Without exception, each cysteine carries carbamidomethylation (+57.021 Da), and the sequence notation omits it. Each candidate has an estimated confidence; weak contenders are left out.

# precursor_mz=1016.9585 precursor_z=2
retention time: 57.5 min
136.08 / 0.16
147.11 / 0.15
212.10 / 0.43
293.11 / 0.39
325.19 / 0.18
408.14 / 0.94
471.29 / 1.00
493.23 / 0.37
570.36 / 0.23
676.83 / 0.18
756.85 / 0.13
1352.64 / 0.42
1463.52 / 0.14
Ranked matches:
1. YEDICPSTHNMDVPNIK (0.90)
PTMs: only the fixed ones | Elemental formula: C86H133N23O30S2 | Precursor error: -0.3 ppm | Matched intensity: 80% | Backbone bonds with an ion: 7 of 16 | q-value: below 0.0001
Annotation: 471.29 -> y4, 408.14 -> b3, 212.10 -> int(PN), 293.11 -> b2, 570.36 -> y5, 676.83 -> y12++, 325.19 -> int(PNI), 136.08 -> immonium Y, 147.11 -> y1, 756.85 -> y13++

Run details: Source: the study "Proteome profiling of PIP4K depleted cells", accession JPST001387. The biological source of the sample is Homo sapiens. Conditions of this sample: strain: U2OS; material: cells. Digestion enzyme: trypsin. Acquisition was done on Q Exactive.